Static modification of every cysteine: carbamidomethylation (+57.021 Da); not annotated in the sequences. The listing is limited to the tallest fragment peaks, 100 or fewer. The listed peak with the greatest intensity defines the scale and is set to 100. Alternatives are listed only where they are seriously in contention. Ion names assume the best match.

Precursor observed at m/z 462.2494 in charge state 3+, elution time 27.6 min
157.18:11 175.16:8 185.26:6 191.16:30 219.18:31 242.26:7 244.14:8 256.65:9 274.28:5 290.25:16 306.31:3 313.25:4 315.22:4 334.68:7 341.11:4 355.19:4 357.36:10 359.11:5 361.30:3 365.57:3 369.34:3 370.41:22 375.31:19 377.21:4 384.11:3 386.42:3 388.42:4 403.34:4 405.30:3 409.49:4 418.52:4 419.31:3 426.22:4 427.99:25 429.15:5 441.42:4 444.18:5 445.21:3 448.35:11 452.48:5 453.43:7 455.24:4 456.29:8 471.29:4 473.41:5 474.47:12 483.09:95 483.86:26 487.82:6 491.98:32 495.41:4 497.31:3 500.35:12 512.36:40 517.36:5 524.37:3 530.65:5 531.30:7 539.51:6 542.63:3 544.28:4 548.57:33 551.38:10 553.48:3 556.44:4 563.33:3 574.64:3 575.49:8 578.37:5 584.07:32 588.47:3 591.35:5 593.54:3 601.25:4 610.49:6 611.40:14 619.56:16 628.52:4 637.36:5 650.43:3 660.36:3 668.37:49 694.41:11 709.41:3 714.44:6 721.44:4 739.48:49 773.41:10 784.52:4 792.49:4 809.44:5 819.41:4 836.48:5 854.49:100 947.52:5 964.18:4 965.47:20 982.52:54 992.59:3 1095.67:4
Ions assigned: {"y1 +R": 175.16, "y2 +V": 274.28, "y3 +T": 375.31, "y4 +H": 512.36, "y4++": 256.65, "y5 +V": 611.40, "y6 +G": 668.37, "y7 +A": 739.48, "y7++": 370.41, "y8 +D": 854.49, "y8++": 427.99, "y9 +Q": 982.52, "y9++": 491.98, "y10 +L": 1095.67, "y10++": 548.57, "y11++ +A": 584.07, "y12++ +A": 619.56, "b2 +FA": 219.18, "b3 +A": 290.25, "b4 +L": 403.34, "b5 +Q": 531.30, "y1-H2O": 157.18, "y3-H2O": 357.36, "b10-H2O": 992.59, "a2": 191.16}
Sequences that fit:
  FAALQDAGVHTVR [0.99]
Molecular formula: C61H97N19O18 | Share of listed intensity explained: 56% | Backbone bonds with an ion: 12 of 12

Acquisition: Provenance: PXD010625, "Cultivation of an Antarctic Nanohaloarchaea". The sample: run type: fraction series; organism: Candidatus Nanohaloarchaeum antarcticus with Halorubrum lacusprofundi (enrichment co-culture); material: cells (whole cell protein extract); extract: SDS-PAGE gel slice, in-gel trypsin digest; fraction: gel slice below 52 kDa. Digestion enzyme: trypsin. Instrument | Orbitrap Fusion Lumos. The fragment scans are low resolution (about ±0.5 m/z).